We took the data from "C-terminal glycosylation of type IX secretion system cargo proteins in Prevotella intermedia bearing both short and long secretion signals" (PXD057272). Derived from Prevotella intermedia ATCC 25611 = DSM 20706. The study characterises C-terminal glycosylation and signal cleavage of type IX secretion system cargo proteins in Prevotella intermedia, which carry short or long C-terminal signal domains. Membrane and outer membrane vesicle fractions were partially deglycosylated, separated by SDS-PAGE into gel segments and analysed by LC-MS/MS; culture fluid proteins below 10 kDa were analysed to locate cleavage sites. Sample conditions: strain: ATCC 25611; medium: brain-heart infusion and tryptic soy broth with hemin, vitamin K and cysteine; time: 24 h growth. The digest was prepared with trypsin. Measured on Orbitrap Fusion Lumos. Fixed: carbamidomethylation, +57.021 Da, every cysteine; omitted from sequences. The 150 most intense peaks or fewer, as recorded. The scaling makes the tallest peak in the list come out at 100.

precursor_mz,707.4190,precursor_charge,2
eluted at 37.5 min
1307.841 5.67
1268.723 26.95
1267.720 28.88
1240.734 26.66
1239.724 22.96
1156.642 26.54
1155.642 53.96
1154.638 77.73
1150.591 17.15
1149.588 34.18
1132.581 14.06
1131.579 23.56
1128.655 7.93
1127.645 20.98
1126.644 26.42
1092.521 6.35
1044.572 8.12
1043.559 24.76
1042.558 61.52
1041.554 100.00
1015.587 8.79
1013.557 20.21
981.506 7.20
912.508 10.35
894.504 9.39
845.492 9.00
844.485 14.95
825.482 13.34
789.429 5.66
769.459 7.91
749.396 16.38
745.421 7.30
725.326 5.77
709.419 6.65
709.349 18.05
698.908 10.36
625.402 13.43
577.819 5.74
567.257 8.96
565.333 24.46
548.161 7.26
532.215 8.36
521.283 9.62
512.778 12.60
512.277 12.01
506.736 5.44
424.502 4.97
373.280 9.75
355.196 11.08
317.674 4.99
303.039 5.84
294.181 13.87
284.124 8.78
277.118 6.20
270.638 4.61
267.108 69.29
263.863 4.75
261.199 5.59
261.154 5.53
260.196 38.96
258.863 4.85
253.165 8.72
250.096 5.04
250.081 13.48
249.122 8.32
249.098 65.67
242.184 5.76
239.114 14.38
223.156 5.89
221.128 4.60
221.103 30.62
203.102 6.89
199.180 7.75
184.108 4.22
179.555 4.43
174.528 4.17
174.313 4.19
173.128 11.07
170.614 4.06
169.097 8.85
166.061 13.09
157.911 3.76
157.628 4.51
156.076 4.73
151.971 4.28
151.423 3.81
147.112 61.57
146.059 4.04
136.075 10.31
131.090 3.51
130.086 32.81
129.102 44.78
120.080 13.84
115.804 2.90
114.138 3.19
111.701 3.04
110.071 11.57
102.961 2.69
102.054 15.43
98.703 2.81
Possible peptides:
1. IRELLE(me)GSELIK (probable)
Molecular formula: C63H112N16O20
Calculated monoisotopic mass: 1412.8239 Da
Mass error: -0.3 ppm
Share of listed intensity explained: 55%
Precursor neutral mass: 1412.823 Da
Order not fixed by the main ion series: I1-L5, E6-G7
Assigned peaks: 102.054: immonium E, 129.102: y1-H2O+, 130.086: y1-NH3+, 131.090: y1-NH3+ iso1, 147.112: y1+, 242.184: y2-H2O+, 253.165: b2-NH3+, 260.196: y2+, 261.199: y2+ iso1, 373.280: y3+, 512.277: b9-H2O++, 512.778: b9-H2O++ iso1, 521.283: b9++, 577.819: b10++, 625.402: b5+, 698.908: prec-NH3++, 789.429: y7+, 825.482: b7+, 894.504: b8-H2O+, 912.508: b8+, 1013.557: a9+, 1041.554: b9+, 1042.558: b9+ iso1, 1043.559: b9+ iso2, 1126.644: a10+, 1127.645: a10+ iso1, 1128.655: a10+ iso2, 1154.638: b10+, 1155.642: b10+ iso1, 1156.642: b10+ iso2, 1239.724: a11+, 1240.734: a11+ iso1, 1267.720: b11+, 1268.723: b11+ iso1